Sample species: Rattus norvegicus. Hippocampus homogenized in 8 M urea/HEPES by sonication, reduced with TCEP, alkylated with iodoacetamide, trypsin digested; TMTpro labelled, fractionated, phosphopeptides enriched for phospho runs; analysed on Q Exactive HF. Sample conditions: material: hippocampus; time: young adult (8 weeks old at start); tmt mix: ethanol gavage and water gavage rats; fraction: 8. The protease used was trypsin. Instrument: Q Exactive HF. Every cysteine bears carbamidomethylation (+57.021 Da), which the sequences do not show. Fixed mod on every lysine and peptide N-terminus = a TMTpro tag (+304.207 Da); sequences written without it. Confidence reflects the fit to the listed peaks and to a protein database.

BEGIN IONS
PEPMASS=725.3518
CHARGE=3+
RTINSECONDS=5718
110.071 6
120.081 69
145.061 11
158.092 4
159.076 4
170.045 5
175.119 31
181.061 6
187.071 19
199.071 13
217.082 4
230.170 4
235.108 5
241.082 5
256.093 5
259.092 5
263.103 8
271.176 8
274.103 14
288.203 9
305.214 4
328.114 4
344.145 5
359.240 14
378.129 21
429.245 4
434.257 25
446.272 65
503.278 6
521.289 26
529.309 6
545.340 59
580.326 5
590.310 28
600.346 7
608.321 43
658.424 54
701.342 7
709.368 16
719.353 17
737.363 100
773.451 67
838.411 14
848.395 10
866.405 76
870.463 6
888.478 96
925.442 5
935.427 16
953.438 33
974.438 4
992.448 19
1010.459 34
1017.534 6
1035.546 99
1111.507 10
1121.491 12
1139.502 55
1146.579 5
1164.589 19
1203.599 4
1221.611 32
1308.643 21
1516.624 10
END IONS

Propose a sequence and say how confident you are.
ESSEESGEFDDLVSALR
Confidence: confident, 99%

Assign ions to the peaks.
175.119 y1 +R, 288.203 y2 +L, 359.240 y3 +A, 446.272 y4 +S, 545.340 y5 +V, 658.424 y6 +L, 773.451 y7 +D, 888.478 y8 +D, 1035.546 y9 +F, 1164.589 y10 +E, 1221.611 y11 +G, 1308.643 y12 +S, 719.353 y13^2 +E, 434.257 b1 +E, 521.289 b2 +S, 608.321 b3 +S, 737.363 b4 +E, 866.405 b5 +E, 953.438 b6 +S, 1010.459 b7 +G, 1139.502 b8 +E, 1516.624 b11 +FDD, 158.092 y1-NH3, 271.176 y2-NH3, 429.245 y4-NH3, 870.463 y8-H2O, 1017.534 y9-H2O, 1146.579 y10-H2O, 1203.599 y11-H2O, 503.278 b2-H2O, 590.310 b3-H2O, 848.395 b5-H2O, 935.427 b6-H2O, 992.448 b7-H2O, 1121.491 b8-H2O, 580.326 a3, 709.368 a4, 838.411 a5, 925.442 a6, 1111.507 a8, 145.061 internal SG, 159.076 internal SA, 187.071 internal GE, 199.071 internal SE-H2O, 217.082 internal SE, 235.108 internal FD-CO, 241.082 internal EE-H2O, 256.093 internal ESG-H2O, 259.092 internal EE, 263.103 internal FD, 274.103 internal ESG, 344.145 internal DDL, 378.129 internal FDD, 120.081 imm(F), 305.214 cleaved tag

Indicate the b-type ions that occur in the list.
b1, b2, b3, b4, b5, b6, b7, b8 and b11.